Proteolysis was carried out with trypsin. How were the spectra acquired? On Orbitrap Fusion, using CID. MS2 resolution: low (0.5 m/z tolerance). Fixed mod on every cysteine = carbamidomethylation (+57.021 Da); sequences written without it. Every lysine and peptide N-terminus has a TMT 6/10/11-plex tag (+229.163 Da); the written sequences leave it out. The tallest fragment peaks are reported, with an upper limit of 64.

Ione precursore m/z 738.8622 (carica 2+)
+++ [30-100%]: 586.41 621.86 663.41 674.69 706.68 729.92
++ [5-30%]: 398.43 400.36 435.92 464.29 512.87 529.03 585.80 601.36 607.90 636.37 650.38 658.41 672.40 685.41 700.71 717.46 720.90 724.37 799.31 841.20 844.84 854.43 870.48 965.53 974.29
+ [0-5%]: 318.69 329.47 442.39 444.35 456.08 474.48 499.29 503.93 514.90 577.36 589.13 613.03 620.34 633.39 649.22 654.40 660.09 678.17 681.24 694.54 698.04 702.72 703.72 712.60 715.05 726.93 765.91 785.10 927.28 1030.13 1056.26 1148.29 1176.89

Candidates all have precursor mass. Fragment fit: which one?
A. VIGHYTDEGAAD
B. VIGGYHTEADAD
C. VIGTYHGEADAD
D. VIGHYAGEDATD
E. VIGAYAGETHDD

D = VIGHYAGEDATD.

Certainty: very high
What each peak is: 435.92 = b6++, 442.39 = b2+, 499.29 = b3+, 529.03 = b8++, 586.41 = b9++, 589.13 = y6-H2O+, 621.86 = b10++, 636.37 = b4+, 660.09 = y7-H2O+, 672.40 = b11++, 678.17 = y7+, 729.92 = prec-H2O++, 799.31 = b5+, 841.20 = y8+, 870.48 = b6+, 1148.29 = y11+